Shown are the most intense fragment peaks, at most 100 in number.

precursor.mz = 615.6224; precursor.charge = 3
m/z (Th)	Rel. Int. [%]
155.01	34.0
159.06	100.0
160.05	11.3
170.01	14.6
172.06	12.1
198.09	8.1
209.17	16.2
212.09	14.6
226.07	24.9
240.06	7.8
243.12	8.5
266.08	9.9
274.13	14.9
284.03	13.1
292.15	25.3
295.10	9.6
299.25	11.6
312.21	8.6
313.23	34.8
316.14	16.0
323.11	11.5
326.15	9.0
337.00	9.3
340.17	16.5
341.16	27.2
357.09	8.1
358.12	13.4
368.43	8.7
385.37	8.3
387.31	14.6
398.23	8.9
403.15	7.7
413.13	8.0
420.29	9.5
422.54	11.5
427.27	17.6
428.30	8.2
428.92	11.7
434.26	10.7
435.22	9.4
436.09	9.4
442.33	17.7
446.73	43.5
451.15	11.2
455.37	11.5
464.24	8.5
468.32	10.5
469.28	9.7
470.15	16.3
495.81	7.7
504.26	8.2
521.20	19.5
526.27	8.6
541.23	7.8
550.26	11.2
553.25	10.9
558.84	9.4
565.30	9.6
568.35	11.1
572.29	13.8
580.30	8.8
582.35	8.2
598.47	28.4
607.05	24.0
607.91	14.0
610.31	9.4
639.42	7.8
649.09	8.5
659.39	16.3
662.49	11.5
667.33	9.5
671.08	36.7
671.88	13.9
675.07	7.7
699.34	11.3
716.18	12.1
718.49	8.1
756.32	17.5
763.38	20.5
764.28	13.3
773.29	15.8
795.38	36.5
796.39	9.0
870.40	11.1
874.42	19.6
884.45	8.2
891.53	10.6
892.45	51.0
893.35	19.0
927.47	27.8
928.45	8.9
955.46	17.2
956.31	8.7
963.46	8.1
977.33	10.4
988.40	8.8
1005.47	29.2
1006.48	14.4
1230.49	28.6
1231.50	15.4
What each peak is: y1 155.01, y2 292.15, y4 521.20, y6 763.38, y7++ 446.73, y8 1005.47, y10 1230.49, b2 172.06, b3 358.12, y2-H2O 274.13, y3-NH3 403.15, b4-NH3 470.15, W immonium 159.06, y8 13C 1006.48, y10 13C 1231.50
Proposed sequence: GNWEQPQNQNQTQHK[Label:13C(6)15N(2)] - near certain
Mass error: +0.7 ppm
Intensity explained: 26%
Observed mass: 1843.845 Da
Order taken from the database: G1-N2, E4-Q5, P6-Q7, N10-Q11, T12-Q13

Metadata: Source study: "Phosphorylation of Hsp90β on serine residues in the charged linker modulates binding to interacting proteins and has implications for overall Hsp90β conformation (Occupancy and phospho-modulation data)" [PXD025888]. Taxonomy: Homo sapiens. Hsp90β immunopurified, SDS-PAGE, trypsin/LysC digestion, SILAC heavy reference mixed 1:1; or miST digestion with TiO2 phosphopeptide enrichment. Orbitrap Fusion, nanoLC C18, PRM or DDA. Tandem mass spectra were obtained on Orbitrap Fusion. Fragment tolerance: 0.5 m/z.